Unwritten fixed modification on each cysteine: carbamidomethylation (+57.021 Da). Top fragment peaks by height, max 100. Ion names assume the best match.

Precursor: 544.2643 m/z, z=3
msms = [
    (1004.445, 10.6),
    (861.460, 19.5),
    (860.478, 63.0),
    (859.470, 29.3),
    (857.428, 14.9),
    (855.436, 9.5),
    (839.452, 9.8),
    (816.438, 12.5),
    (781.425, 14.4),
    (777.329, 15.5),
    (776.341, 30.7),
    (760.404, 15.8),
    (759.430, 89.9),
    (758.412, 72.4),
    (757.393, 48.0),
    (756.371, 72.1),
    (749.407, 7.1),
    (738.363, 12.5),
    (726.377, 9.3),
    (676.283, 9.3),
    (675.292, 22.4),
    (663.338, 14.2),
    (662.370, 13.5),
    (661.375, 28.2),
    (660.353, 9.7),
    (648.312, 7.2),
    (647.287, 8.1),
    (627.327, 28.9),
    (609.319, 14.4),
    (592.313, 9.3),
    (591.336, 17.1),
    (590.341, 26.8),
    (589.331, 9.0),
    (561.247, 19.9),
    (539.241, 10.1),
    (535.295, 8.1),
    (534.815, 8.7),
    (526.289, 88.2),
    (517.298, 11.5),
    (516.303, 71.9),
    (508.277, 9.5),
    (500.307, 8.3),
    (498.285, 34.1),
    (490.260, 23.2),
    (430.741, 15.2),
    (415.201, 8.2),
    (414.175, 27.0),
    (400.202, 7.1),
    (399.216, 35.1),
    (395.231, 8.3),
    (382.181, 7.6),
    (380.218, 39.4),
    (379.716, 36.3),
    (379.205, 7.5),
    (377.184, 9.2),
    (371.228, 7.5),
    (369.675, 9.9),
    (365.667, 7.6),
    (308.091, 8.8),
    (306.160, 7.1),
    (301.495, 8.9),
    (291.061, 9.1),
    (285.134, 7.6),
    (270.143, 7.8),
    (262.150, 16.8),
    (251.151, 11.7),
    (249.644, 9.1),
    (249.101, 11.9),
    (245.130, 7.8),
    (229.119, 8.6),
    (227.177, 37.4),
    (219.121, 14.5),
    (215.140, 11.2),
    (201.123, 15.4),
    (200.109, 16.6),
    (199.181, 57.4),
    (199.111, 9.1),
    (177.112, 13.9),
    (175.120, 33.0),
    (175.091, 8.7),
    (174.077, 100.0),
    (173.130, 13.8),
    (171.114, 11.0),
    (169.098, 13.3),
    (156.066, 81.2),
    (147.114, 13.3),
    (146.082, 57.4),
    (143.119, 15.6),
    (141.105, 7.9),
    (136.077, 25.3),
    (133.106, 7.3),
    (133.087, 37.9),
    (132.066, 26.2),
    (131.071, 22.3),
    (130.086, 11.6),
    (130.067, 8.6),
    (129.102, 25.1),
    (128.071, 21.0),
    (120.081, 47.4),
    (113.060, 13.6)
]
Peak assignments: 175.120 is y1, 262.150 is y2, 399.216 is y3, 200.109 is y3 2+, 498.285 is y4, 249.644 is y4 2+, 627.327 is y5, 756.371 is y6, 855.436 is y7, 414.175 is b3, 561.247 is b4, 675.292 is b5, 776.341 is b6, 1004.445 is b8, 382.181 is y3-NH3, 609.319 is y5-H2O, 738.363 is y6-H2O, 369.675 is y6-H2O 2+, 120.081 is Imm-F
Best hit: (fo)-TFHFNTVEEVHSR
Estimated confidence: likely
Observed mass: 1629.771 Da

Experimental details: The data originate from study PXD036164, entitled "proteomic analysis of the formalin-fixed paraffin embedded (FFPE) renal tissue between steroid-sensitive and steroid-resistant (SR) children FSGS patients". Species sampled: Homo sapiens. Protein cleavage by trypsin. Spectra were recorded on Q Exactive HF using HCD fragmentation.